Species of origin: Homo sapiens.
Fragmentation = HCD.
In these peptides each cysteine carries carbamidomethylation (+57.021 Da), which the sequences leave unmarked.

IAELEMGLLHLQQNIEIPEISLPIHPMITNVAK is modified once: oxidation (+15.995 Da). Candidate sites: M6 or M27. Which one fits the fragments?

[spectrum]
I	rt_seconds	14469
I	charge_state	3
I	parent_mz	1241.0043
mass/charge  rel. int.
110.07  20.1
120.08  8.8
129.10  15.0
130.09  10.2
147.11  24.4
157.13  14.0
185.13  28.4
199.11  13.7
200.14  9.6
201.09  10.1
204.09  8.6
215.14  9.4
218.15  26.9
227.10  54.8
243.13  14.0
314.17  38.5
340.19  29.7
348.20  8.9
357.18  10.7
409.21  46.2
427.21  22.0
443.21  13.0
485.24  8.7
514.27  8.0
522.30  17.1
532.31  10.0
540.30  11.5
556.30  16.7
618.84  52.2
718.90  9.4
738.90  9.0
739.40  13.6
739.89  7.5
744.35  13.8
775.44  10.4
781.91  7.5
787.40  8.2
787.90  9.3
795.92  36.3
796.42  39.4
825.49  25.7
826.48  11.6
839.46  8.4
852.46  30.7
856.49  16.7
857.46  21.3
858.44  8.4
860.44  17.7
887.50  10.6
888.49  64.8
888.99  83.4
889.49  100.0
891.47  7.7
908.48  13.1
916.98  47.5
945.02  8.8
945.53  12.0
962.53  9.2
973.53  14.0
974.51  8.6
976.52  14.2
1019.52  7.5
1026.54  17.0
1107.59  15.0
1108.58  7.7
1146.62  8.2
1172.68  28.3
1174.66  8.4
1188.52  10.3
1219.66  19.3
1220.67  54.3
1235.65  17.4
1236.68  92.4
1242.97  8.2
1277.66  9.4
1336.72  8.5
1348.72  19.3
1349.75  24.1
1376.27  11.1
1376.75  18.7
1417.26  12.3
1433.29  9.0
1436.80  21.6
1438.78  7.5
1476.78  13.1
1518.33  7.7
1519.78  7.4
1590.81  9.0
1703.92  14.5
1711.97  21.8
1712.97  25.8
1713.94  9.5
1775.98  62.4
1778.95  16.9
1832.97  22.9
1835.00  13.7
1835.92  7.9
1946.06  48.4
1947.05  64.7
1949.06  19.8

The site that agrees with y16++ at 888.49, y8+ at 889.49 and y16+ at 1775.98 is M27 and not M6. M27 bears the modification, and the peptide is IAELEMGLLHLQQNIEIPEISLPIHPM[Oxidation]ITNVAK.

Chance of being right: 0.99
Labelled peaks: imm(H) 110.07 | y1-H2O+ 129.10 | y1-NH3+ 130.09 | y1+ 147.11 | a2+ 157.13 | b2+ 185.13 | int(PE-CO) 199.11 | y2-H2O+ 200.14 | int(AE) 201.09 | int(IT) 215.14 | y2+ 218.15 | int(PE) 227.10 | int(EL) 243.13 | b3+ 314.17 | int(EIP) 340.19 | int(PIH) 348.20 | int(NIE) 357.18 | int(AELE) 443.21 | int(QNIE) 485.24 | y5+ 532.31 | int(PEISL) 540.30 | b5+ 556.30 | y11++ 618.84 | y13++ 718.90 | b13++ 738.90 | b13++ isotope 739.40 | b7+ 744.35 | y14++ 775.44 | b14-NH3++ 787.40 | b14-NH3++ isotope 787.90 | b14++ 795.92 | b14++ isotope 796.42 | y8-CH4SO+ 825.49 | b15++ 852.46 | y16-CH4SO++ 856.49 | b8+ 857.46 | y16++ 888.49 | y16++ isotope 888.99 | y8+ 889.49 | b16-NH3++ 908.48 | b16++ 916.98 | y17++ 945.02 | b17++ 973.53 | y9+ 1026.54 | b10+ 1107.59 | y11-CH4SO+ 1172.68 | y11-NH3+ 1219.66 | b11+ 1220.67 | y11+ 1236.68 | b12+ 1348.72 | y12+ 1349.75 | y24++ 1376.27 | y13+ 1436.80 | b13+ 1476.78 | b14+ 1590.81 | b15+ 1703.92 | y16-CH4SO+ 1711.97 | y16-CH4SO+ isotope 1712.97 | y16+ 1775.98 | b32-H2O++ 1778.95 | b16+ 1832.97 | b17+ 1946.06 | b17+ isotope 1947.05